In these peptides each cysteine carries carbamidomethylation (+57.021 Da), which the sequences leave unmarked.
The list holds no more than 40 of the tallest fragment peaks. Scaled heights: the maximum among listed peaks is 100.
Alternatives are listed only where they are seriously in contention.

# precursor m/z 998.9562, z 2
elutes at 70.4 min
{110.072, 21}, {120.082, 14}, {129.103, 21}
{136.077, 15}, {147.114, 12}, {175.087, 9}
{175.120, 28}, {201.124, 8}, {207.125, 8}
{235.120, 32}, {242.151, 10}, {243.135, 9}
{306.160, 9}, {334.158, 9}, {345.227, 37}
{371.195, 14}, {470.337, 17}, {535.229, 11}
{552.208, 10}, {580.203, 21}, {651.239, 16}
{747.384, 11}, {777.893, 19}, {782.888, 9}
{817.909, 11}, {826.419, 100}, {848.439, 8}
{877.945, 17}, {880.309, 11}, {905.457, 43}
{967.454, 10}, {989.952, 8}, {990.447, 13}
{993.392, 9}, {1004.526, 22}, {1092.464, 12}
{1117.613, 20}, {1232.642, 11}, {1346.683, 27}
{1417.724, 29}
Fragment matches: y1+ 175.120 | y3+ 345.227 | y8+ 848.439 | y9+ 905.457 | y10+ 1004.526 | y11+ 1117.613 | y12+ 1232.642 | y13+ 1346.683 | y14+ 1417.724 | y15++ 777.893 | y16++ 826.419 | b5+ 580.203 | b6+ 651.239 | b8+ 880.309 | b9+ 993.392 | b10+ 1092.464 | y16-NH3++ 817.909 | a5+ 552.208 | parent-H2O++ 989.952 | parent-NH3++ 990.447 | internal-PH-CO 207.125 | internal-PH 235.120 | internal-PHA 306.160 | internal-PHAND 535.229 | imm H 110.072
Top candidate: DDDPHANDLVGGLMSDGLR
Chance of being right: 0.99
Modified residues: none
Molecular formula: C81H129N25O32S
Monoisotopic mass: 1995.8956 Da
Precursor mass error: +1.1 ppm
Share of listed intensity explained: 74%
Protein match: High affinity cAMP-specific and IBMX-insensitive 3',5'-cyclic phosphodiesterase 8A (PDE8A, O60658)
Position in protein: 436-454
Organism: Homo sapiens
Order not fixed by the main ion series: G12-D16, G17-L18

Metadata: The sample under study is from Homo sapiens. The sample: material: kidney tissue; method: LC-MS/MS, Q Exactive HF. The digest was prepared with trypsin. Fragmentation mode: HCD.